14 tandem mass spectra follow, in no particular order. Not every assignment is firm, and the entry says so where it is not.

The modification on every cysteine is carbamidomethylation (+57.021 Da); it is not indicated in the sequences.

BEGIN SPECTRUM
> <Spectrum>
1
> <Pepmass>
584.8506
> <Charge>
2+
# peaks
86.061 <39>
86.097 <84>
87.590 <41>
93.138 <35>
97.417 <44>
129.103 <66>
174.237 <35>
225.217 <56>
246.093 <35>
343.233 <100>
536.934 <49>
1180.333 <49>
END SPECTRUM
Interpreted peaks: -
Rank 1: not identified

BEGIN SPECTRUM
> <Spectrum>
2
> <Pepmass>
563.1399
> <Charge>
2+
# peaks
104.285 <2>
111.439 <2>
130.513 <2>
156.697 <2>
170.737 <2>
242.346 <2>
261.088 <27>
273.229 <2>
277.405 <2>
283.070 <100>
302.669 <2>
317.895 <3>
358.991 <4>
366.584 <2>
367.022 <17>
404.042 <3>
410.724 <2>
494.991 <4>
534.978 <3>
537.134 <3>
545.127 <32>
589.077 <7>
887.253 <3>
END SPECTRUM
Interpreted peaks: -
Rank 1: unknown

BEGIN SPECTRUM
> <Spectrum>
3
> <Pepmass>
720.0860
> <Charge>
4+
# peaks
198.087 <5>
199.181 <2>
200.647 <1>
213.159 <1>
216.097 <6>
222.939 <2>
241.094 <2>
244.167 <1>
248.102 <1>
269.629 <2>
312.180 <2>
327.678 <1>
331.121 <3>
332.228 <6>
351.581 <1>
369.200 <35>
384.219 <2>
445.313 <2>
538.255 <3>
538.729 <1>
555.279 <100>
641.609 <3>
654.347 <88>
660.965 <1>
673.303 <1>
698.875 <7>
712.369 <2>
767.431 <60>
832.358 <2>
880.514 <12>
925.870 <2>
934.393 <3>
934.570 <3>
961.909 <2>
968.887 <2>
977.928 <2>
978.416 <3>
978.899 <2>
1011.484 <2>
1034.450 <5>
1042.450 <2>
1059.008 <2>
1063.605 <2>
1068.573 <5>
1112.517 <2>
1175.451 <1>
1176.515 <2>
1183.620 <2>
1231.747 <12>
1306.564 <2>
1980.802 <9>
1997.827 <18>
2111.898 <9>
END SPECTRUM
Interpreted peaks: -
Rank 1: no peptide assigned

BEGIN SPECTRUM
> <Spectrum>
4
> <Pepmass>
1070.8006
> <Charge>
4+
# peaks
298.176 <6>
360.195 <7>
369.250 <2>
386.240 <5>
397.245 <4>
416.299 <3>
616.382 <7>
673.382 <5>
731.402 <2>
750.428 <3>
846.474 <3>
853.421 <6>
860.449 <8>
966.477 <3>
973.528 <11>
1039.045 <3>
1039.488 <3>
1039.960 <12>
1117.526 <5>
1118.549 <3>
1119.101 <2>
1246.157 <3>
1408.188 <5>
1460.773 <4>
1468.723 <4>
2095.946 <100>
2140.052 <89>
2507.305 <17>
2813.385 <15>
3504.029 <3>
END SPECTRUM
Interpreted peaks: 973.528 is y8 | 860.449 is y7 | 616.382 is y5 | 1117.526 is b22²⁺ | 673.382 is y11²⁺ | 1460.773 is b14 | 416.299 is y3 | 966.477 is b19-H2O²⁺ | 731.402 is y6
Rank 1: [Acetyl]-ASGRQPATTTPPRPEDSASLGNVLSSSLDMLKIEDAEIRK - 60%; something else - 40%

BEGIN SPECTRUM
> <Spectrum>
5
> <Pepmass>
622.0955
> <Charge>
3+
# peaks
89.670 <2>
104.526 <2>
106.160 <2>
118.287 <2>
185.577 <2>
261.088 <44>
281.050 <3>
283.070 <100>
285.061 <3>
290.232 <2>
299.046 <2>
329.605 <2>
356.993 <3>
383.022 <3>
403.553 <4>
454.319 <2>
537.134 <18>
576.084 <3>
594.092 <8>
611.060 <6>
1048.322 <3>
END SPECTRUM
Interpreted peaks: -
Rank 1: not identified

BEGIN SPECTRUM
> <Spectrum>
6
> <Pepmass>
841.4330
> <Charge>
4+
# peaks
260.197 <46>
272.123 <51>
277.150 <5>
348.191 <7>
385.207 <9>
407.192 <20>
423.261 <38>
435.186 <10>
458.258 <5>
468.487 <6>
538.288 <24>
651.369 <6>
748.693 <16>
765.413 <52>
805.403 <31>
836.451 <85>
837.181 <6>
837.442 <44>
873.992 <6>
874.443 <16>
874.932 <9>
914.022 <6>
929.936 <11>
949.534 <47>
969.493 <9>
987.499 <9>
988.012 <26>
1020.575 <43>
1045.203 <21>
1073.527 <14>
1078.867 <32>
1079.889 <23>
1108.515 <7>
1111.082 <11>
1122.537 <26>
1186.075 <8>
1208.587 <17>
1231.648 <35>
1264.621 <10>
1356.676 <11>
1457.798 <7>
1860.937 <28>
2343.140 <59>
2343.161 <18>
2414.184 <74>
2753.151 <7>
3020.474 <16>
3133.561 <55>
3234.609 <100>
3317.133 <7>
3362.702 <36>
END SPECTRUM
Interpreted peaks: -
Rank 1: not identified

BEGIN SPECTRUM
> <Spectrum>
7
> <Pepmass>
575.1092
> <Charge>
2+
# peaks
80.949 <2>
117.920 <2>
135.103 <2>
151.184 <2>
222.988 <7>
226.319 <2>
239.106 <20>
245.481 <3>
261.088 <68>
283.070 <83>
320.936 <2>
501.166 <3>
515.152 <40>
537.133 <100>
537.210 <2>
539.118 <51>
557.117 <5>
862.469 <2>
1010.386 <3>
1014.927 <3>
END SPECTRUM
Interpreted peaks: -
Rank 1: no reliable match

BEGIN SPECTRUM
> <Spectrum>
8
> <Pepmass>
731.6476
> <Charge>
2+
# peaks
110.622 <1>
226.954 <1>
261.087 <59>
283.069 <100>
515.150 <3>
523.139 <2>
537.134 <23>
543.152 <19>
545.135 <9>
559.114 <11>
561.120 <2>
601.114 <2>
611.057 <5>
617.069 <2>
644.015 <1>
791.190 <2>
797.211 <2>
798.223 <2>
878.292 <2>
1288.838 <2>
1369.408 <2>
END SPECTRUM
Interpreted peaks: -
Rank 1: unknown

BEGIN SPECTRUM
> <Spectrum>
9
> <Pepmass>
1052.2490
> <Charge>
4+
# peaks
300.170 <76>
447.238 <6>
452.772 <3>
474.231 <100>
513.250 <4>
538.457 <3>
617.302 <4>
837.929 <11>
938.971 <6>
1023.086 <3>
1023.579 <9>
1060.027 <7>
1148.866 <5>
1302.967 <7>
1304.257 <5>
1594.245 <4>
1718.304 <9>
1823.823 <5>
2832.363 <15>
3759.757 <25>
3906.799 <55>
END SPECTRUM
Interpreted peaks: 474.231 is y4 | 300.170 is b2 | 3906.799 is y34 | 3759.757 is y33 | 2832.363 is y24 | 837.929 is y14²⁺ | 1302.967 is y34³⁺ | 447.238 is b3 | 938.971 is y16²⁺ | 617.302 is b5-H2O
Rank 1: WLFTSESVTEGHPDKVCDQISDALLDEFLRQDPDSR - 60%; something else - 40%

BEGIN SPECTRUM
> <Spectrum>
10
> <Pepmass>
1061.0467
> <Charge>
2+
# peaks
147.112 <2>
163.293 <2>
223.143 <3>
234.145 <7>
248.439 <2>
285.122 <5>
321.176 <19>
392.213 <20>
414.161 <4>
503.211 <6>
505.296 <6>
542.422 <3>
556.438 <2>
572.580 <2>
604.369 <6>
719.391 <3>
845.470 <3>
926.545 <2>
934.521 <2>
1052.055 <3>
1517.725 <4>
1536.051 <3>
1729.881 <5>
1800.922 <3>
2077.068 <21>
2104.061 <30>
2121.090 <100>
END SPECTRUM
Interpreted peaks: -
Rank 1: not identified

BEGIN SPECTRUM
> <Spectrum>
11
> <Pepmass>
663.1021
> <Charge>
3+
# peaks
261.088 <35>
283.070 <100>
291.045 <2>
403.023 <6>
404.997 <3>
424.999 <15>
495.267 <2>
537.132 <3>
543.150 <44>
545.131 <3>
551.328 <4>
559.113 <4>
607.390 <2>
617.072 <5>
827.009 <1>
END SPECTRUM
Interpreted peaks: -
Rank 1: none found

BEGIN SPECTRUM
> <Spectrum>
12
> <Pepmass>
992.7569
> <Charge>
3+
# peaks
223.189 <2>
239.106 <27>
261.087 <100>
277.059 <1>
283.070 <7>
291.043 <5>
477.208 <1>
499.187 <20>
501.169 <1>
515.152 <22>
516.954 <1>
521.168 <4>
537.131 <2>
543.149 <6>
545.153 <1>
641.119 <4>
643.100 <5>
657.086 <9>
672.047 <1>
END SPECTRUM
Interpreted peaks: -
Rank 1: not identified

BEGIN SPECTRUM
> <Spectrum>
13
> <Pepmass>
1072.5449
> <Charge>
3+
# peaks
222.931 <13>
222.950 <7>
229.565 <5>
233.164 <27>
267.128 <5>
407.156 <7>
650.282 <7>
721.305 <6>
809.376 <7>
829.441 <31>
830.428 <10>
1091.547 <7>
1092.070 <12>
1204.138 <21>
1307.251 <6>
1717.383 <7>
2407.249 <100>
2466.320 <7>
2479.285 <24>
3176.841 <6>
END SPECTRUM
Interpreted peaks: -
Rank 1: no reliable match

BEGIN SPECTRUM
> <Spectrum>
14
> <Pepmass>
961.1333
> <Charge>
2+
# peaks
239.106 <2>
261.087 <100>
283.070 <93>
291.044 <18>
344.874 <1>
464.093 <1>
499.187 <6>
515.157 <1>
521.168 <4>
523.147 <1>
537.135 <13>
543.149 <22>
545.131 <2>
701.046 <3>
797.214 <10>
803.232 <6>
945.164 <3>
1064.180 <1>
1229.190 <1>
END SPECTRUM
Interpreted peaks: -
Rank 1: unknown

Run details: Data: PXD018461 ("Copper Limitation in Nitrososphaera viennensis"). The biological material was derived from Nitrososphaera viennensis EN76. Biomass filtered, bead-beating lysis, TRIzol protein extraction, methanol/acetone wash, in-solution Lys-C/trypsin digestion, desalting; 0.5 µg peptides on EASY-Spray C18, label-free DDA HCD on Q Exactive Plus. The sample was digested using trypsin. For these measurements the instrument was Q Exactive Plus. The peak lists were processed by MaxQuant, which moves fragments of known charge to their 1+ m/z.